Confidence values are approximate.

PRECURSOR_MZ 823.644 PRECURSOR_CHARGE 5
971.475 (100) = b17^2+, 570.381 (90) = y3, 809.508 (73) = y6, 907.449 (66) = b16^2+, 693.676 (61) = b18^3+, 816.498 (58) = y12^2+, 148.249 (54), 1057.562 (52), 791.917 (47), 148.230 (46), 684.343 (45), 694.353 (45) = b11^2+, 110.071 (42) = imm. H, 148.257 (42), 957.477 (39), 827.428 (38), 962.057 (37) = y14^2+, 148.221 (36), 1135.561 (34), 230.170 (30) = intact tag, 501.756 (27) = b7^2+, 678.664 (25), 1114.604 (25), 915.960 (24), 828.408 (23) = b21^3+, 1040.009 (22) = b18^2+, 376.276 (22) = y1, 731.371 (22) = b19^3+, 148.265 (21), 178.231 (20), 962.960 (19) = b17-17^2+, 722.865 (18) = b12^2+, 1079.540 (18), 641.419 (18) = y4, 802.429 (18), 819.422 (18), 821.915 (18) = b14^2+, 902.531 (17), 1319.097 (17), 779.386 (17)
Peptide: (+229.16)-GSIDREDGSLQGPTGNQHIYQPVGK(+229.16)PDPAAPPK(+229.16)
Match confidence: high
Modifications: a TMT 6/10/11-plex tag on the N-terminus, a TMT 6/10/11-plex tag on K25 and a TMT 6/10/11-plex tag on K33
Chemical formula: C172[13C]12H292N47[15N]3O56
Theoretical neutral mass: 4113.1852 Da
Explained intensity: 55%
Cleavages seen: 13 of 32
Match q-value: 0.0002
Protein's organism: Felis catus
Observed mass: 4113.184 Da
Stretches of unproven order: G1-D7, G8-Q11, P13-T14, G15-N16, Y20-Q21, P22-D27, P28-A29

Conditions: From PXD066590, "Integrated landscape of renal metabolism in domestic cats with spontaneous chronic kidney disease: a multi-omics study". The sample material stems from Felis catus. The sample: material: kidney medulla. enzyme=trypsin. Measured on Orbitrap Fusion Lumos.